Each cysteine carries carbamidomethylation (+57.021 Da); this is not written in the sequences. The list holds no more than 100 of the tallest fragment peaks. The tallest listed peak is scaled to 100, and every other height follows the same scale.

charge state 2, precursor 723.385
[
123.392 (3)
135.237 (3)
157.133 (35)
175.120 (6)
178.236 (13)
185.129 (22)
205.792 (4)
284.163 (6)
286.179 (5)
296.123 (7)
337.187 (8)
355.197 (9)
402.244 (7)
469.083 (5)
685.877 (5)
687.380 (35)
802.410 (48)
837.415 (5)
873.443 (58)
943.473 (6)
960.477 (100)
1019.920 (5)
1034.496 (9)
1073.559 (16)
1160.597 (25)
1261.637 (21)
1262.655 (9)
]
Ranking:
1. AITSLSAN[Deamidated]GVEINR	99%
PTMs: deamidation on N8
Calculated mass: 1444.7522 Da
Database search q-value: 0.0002
Fragment ions:
157.133 → a2
175.120 → y1
185.129 → b2
286.179 → b3
355.197 → b4-18
402.244 → y3
687.380 → y6
802.410 → y7
873.443 → y8
960.477 → y9
1073.559 → y10
1160.597 → y11
1261.637 → y12

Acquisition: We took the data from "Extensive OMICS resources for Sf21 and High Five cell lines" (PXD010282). The study's record names Spodoptera frugiperda and Trichoplusia ni. The sample: strain: High Five; material: cells; extract: tryptic peptides, high pH reversed-phase prefractionated; method: MaxQuant Andromeda peak list, HCD FTMS. Proteolytic enzyme: trypsin. Where isotope peaks gave a fragment's charge, it was converted to its singly charged m/z.